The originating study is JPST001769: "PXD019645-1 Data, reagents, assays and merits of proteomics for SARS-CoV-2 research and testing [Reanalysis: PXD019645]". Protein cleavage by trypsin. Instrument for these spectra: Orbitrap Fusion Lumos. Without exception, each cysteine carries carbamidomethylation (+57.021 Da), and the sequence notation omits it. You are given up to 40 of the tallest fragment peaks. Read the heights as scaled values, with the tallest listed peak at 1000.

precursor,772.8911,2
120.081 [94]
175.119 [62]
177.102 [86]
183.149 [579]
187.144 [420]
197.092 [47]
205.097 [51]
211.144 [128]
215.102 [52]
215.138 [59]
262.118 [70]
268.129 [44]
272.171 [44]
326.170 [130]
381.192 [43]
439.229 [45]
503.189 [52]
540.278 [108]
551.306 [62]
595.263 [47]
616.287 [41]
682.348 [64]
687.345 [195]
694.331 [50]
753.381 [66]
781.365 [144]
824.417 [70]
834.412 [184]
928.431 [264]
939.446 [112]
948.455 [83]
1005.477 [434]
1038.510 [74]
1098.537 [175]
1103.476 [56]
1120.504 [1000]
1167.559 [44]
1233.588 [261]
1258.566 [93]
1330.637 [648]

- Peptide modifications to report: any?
  No, nothing to report.

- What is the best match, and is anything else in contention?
  * TIPIDGNFFTYTR | confident

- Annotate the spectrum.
  120.081,imm. F
175.119,y1
183.149,int(IP-CO)
187.144,a2
211.144,int(IP)
215.138,b2
262.118,int(NF)
326.170,int(PID)
439.229,y3
540.278,y4
687.345,y5
834.412,y6
948.455,y7
1005.477,y8
1103.476,y9-NH3
1120.504,y9
1233.588,y10
1330.637,y11

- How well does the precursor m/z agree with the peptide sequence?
  With a calculated m/z of 772.8908, the error comes to +0.4 ppm.

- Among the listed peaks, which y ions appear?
  y1, y3, y4, y5, y6, y7, y8, y9, y10 and y11.